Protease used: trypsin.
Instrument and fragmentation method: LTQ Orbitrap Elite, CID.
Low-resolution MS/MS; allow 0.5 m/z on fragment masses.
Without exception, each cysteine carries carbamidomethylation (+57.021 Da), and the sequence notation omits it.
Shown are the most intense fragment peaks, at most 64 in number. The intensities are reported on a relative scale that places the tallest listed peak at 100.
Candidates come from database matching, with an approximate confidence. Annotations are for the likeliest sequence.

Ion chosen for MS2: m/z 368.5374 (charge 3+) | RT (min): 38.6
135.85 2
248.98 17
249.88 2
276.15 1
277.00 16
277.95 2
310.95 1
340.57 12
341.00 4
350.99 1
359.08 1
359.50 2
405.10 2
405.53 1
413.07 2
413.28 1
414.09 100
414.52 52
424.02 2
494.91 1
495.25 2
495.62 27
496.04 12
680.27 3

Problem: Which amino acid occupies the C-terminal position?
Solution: That is arginine (R).

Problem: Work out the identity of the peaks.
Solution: 680.27 (y(6)), 340.57 (y(6)++), 414.09 (y(7)++), 495.62 (y(8)++), 277.00 (b(2)), 424.02 (b(3)), 405.10 (y(7)-H2O++), 248.98 (a(2)), 135.85 (immonium Y)

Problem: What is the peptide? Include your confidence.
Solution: IYFPAVHTR (prob. 99%)

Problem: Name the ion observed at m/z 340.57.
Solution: It is y(6)++ at m/z 340.57: the last 6 residues (PAVHTR), charge 2+.

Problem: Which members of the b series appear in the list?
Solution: b2 and b3.

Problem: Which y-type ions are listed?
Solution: y6, y7 and y8.

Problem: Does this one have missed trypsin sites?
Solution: Count: 0.